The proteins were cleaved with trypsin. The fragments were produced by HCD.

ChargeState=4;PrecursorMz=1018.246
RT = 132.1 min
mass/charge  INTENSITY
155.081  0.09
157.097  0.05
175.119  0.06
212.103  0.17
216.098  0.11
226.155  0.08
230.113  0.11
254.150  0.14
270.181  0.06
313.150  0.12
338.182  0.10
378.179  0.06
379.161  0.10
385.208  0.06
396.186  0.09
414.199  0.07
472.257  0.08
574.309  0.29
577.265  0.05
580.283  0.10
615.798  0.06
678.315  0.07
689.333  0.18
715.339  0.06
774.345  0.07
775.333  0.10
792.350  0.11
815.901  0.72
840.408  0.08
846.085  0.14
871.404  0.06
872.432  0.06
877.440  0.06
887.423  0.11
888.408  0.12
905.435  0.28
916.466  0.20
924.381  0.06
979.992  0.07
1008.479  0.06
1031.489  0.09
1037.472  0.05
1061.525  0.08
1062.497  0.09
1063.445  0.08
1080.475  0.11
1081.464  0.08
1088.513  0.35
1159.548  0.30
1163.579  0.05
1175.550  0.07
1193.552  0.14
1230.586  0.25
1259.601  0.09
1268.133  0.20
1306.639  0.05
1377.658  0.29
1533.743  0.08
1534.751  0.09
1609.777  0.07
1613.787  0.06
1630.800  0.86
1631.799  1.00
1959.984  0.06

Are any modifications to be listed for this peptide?
No, none.

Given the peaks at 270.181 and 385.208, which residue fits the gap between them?
Taking the difference yields 115.027, in agreement with aspartate (D), residue mass 115.027.

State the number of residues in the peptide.
It contains 37 residues.

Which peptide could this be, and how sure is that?
GVLDMNETGYLITQPNTTYTNIPGVFAAGDVQDHVYR
Confidence in the match: high, 99%
Close rivals: n/a

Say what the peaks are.
175.119 = y1; 338.182 = y2; 574.309 = y4; 689.333 = y5; 916.466 = y7; 1031.489 = y8; 1088.513 = y9; 1159.548 = y10; 580.283 = y10++; 1230.586 = y11; 615.798 = y11++; 1377.658 = y12; 1533.743 = y14; 1630.800 = y15; 815.901 = y15++; 979.992 = y18++; 1061.525 = y19++; 1268.133 = y23++; 157.097 = b2; 270.181 = b3; 385.208 = b4; 1080.475 = b10; 1193.552 = b11; 1306.639 = b12; 1613.787 = y15-NH3; 1259.601 = y23-NH3++; 1063.445 = b10-NH3; 1175.550 = b11-H2O; 155.081 = internal-PG; 212.103 = internal-PN; 216.098 = internal-NT; 230.113 = internal-TQ; 254.150 = internal-PGV; 313.150 = internal-PNT; 379.161 = internal-YTN; 414.199 = internal-PNTT; 472.257 = internal-PGVFA; 577.265 = internal-PNTTY; 1534.751 = y14 13C; 1631.799 = y15 13C